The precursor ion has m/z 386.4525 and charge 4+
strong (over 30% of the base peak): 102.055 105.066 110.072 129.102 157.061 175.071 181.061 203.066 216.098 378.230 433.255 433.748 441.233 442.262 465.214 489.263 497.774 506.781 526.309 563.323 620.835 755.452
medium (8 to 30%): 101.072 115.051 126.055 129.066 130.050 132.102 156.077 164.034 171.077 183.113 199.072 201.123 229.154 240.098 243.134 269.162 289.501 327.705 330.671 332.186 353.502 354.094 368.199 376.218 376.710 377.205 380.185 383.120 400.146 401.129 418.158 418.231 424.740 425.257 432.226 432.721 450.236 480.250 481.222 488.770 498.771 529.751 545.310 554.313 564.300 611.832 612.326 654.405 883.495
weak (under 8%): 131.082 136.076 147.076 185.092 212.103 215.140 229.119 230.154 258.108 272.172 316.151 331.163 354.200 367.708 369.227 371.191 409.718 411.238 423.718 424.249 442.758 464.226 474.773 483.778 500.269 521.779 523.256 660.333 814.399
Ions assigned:
ion	m/z
imm. Q	101.072
imm. E	102.055
imm. H	110.072
y1	132.102
SD-CO internal	175.071
b2-NH3	199.072
DL-CO internal	201.123
SD internal	203.066
LE-CO internal	215.140
b2	216.098
DL internal	229.119
EQ-H2O internal	240.098
LE internal	243.134
EQ internal	258.108
y2	269.162
SDL internal	316.151
y5++	327.705
y6-H2O++	369.227
LEQ internal	371.191
y6++	378.230
b4-H2O	400.146
b4-NH3	401.129
b4	418.158
y3	425.257
y7-H2O++	433.255
y7-NH3++	433.748
y7++	442.262
y8-H2O++	497.774
y8++	506.781
y4	526.309
y9-H2O++	554.313
y9++	563.323
y10-H2O++	611.832
y10-NH3++	612.326
y10++	620.835
y5	654.405
y6	755.452
Top hit: SQSDLEQTKTRHL
Confidence: 99%
Modified residues: none; Elemental formula: C63H107N21O24; Calculated mass: 1541.7798 Da; Precursor mass error: +0.7 ppm; Cleavages seen: 11 of 12; Protein match: Structural maintenance of chromosomes protein 1A (SMC1A, Q14683); Protein positions: 715-727; Protein's organism: Homo sapiens; Observed mass: 1541.781 Da

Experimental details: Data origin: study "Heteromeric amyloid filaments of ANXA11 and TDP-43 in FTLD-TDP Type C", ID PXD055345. Sample: Homo sapiens. The sample: material: prefrontal cortex, sarkosyl-insoluble filament extract; clinical group: FTLD-TDP type C; extract: sarkosyl-insoluble, chymotrypsin digest; fraction: 1. Enzyme: chymotrypsin. Fragmentation by HCD; spectra measured on Q Exactive Plus.